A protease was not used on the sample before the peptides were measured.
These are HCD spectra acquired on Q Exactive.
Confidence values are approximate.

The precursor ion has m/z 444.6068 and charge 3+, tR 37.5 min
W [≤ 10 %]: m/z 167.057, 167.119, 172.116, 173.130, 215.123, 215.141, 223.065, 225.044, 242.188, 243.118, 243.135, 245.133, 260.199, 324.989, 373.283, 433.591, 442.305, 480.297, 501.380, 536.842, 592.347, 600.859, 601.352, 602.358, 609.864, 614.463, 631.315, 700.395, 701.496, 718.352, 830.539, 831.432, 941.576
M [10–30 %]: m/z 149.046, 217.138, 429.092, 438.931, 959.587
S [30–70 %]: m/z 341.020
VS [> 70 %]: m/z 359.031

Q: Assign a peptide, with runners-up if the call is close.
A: KMIEESLKIKI
Match confidence: near certain, 99%
Also possible: none close

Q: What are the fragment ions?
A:
- y2-H2O, 242.188
- b2-NH3, 243.118
- y2, 260.199
- y3, 373.283
- prec-NH3(3+), 438.931
- SLKI internal, 442.305
- y8(2+), 480.297
- y4, 501.380
- y9(2+), 536.842
- b10-NH3(2+), 592.347
- b10(2+), 600.859
- y10(2+), 602.358
- y5, 614.463
- b5, 631.315
- y6, 701.496
- b6, 718.352
- y7, 830.539
- b7, 831.432
- y8-H2O, 941.576
- y8, 959.587